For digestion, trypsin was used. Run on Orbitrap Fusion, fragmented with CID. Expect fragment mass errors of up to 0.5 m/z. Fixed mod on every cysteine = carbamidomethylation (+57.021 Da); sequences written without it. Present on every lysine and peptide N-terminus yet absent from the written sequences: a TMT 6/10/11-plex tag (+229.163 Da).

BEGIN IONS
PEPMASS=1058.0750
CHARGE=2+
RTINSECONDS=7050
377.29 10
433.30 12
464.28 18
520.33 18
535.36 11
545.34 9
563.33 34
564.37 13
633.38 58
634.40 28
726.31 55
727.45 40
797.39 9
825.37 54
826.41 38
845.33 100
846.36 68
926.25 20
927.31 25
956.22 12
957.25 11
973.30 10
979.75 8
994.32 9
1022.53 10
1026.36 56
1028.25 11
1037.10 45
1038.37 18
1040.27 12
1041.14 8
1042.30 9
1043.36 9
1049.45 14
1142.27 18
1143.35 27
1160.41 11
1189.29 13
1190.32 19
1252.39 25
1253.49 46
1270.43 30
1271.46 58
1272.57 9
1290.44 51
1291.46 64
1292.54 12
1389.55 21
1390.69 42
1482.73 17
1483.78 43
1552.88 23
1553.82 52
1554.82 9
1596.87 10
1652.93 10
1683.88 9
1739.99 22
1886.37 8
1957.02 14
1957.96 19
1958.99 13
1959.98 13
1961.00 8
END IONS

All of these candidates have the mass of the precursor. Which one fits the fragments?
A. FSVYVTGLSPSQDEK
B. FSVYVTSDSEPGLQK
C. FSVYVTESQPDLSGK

C: FSVYVTESQPDLSGK.

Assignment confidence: almost certain, 99%
Fragment annotation: b1 at 377.29 | y2 at 433.30 | b2 at 464.28 | y3 at 520.33 | a3 at 535.36 | b3-H2O at 545.34 | b3 at 563.33 | b3 M+1 at 564.37 | y4 at 633.38 | y4 M+1 at 634.40 | b4 at 726.31 | a5 at 797.39 | b5 at 825.37 | y6 at 845.33 | y6 M+1 at 846.36 | b6 at 926.25 | y7 at 973.30 | b8 at 1142.27 | y9 at 1189.29 | b9-NH3 at 1253.49 | b9 at 1270.43 | y10 at 1290.44 | y11 at 1389.55 | b11 at 1482.73 | y12 at 1552.88 | b14 at 1739.99